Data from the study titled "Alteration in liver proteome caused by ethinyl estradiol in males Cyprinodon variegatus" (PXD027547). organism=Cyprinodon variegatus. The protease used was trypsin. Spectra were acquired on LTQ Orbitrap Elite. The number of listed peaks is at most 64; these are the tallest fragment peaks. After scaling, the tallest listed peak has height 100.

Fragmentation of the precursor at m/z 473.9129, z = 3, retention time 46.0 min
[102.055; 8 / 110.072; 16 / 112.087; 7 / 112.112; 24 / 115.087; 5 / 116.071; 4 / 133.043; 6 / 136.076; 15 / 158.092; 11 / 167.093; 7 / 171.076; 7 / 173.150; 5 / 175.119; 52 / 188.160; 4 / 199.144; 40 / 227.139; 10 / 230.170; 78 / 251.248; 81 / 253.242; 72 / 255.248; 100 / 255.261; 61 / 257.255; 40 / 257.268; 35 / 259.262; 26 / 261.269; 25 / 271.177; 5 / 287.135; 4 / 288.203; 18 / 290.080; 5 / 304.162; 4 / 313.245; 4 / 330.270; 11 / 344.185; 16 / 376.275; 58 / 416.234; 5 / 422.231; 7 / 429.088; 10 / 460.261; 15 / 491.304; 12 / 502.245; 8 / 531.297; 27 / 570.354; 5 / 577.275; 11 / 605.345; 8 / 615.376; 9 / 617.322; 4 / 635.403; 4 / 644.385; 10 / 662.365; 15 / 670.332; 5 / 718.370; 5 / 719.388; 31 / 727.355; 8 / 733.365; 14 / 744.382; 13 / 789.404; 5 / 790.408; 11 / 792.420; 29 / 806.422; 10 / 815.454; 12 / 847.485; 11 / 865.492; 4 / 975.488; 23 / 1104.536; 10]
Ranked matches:
* (tmt)-GREDGVC(cam)EIR: good
Calculated mass: 1418.7139 Da
Share of listed intensity explained: 22%
Backbone bonds with an ion: 6 of 9
Protein: Tripartite motif containing 107 (A0A3Q2CJQ6)
Protein positions: 129-138
Measured neutral mass: 1418.717 Da
Order not shown by the fragments: G1-D4
Annotation: 230.170 is cleaved tag, 175.119 is y1, 288.203 is y2, 344.185 is b4^2, 733.365 is y6, 744.382 is b5, 577.275 is y4, 158.092 is y1-NH3, 727.355 is b5-NH3, 102.055 is E immonium, 502.245 is b7^2, 422.231 is b6^2, 112.087 is R-NH3 immonium, 133.043 is C(cam) immonium, 670.332 is b4-NH3, 271.177 is y2-NH3